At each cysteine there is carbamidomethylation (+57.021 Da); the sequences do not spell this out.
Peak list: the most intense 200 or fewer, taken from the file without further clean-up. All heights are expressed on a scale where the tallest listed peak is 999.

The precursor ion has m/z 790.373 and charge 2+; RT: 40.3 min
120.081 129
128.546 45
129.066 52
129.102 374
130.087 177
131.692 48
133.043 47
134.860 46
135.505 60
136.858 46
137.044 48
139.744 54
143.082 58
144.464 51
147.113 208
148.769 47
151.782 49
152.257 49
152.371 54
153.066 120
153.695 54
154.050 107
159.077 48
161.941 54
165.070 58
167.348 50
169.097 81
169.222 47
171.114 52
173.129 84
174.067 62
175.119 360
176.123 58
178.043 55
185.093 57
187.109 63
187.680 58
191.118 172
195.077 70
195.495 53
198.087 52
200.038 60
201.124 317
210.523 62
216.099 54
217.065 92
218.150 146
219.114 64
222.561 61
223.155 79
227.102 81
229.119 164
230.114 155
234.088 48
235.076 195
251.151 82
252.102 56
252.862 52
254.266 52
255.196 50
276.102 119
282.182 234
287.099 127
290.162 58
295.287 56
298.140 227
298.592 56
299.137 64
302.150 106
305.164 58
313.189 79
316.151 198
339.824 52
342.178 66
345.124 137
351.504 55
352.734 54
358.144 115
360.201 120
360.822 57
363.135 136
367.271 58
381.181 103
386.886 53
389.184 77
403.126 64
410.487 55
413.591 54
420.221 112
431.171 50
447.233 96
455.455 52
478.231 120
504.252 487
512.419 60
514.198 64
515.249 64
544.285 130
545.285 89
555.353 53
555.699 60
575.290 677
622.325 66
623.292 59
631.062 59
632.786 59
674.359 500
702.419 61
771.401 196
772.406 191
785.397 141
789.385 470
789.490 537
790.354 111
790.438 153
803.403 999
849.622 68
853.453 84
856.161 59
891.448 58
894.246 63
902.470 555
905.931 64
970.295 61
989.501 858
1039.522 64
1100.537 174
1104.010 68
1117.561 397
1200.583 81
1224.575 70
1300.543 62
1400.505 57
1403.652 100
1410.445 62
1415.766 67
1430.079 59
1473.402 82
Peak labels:
803.403: y9
989.501: y11
575.290: y7
902.470: y10
674.359: y8
504.252: y6
1117.561: y12
175.119: y1
201.124: a2
298.140: b3-18
316.151: b3
235.076: internal SM[Oxidation]
1100.537: y12-17
229.119: b2
785.397: y9-18
345.124: internal SM[Oxidation]Q-18
363.135: internal SM[Oxidation]Q
360.201: y4
276.102: internal M[Oxidation]Q
447.233: y5
217.065: internal SM[Oxidation]-18
169.097: internal SV-18
187.109: internal SV
176.123: y1 13C
216.099: internal QS
171.114: internal VA
198.087: internal QS-18
129.066: internal AG
Proposed peptides:
- DLSM[Oxidation]QSVEVAGSGGAR (confidence 99%)
Modifications: oxidation on M4 | Chemical formula: C62H106N20O26S | Monoisotopic mass: 1578.7308 Da | Protein match: Long-chain-fatty-acid--CoA ligase 1 (ACSL1, P33121) | Location: 56-71

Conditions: The sample was sourced from Homo sapiens. The sample: clinical group: histologically normal; time: fetal; material: liver; extract: basic reversed-phase peptide fractionation; method: basic reversed-phase fractionation, LTQ Orbitrap Elite; fraction: 20. Fragmentation = HCD.